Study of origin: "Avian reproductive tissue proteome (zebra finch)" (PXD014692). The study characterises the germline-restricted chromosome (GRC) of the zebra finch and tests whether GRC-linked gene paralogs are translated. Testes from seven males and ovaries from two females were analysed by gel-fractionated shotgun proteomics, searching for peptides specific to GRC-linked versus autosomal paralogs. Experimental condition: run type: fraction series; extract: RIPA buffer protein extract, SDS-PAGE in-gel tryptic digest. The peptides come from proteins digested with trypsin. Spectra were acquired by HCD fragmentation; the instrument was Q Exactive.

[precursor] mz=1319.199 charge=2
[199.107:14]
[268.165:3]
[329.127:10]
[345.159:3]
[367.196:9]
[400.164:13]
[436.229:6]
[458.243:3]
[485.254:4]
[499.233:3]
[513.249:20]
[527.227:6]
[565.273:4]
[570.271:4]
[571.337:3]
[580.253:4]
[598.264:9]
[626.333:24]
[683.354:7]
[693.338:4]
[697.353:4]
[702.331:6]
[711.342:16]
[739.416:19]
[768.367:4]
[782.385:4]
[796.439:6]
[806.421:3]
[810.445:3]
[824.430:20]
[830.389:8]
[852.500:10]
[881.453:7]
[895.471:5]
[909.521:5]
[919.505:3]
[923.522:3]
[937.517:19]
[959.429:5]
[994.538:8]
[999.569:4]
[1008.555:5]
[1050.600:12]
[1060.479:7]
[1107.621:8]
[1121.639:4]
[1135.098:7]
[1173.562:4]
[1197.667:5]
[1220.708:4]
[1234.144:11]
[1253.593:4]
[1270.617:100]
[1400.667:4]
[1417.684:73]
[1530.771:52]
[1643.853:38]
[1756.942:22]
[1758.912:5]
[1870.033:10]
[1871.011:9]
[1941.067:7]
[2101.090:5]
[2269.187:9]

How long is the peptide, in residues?
Peptide length = 23 residues.

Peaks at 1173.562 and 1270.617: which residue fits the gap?
The residue matching the gap of 97.055 is proline (P), residue mass 97.053.

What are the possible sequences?
AVPTPAC[+57.0215]ALLLLFPLTEQHENFR
Match confidence: 0.99

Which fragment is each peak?
1270.617 y10, 1417.684 y11, 1530.771 y12, 1643.853 y13, 626.333 internal PAC[+57.0215]ALL, 1756.942 y14, 513.249 internal PAC[+57.0215]AL, 199.107 internal PT, 400.164 internal PAC[+57.0215]A, 1234.144 y21^2, 1870.033 y15, 329.127 internal PAC[+57.0215], 367.196 internal PTPA, 598.264 internal PTPAC[+57.0215]A, 2269.187 y19, 830.389 y6, 994.538 b10, 1107.621 b11, 881.453 b9, 1941.067 y16, 1135.098 y19^2, 1060.479 y8, 436.229 y3, 527.227 internal PTPAC[+57.0215], 702.331 y5, 959.429 y7, 2101.090 y17, 1253.593 y10-NH3, 565.273 y4, 1220.708 b12, 768.367 b8, 1173.562 y9, 1400.667 y11-NH3, 458.243 internal C[+57.0215]ALL, 345.159 internal C[+57.0215]AL, 268.165 b3

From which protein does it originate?
Ubiquitin carboxyl-terminal hydrolase (UCHL1, H0ZEB5), residues 170 to 192; the same sequence is also encoded elsewhere (other genes: 2).

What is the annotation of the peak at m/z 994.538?
m/z 994.538 corresponds to b10, i.e. the first 10 residues (AVPTPACALL), charge 1+.

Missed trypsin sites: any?
Zero missed sites.

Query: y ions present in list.
y3, y4, y5, y6, y7, y8, y9, y10, y11, y12, y13, y14, y15, y16, y17, y19 and y21.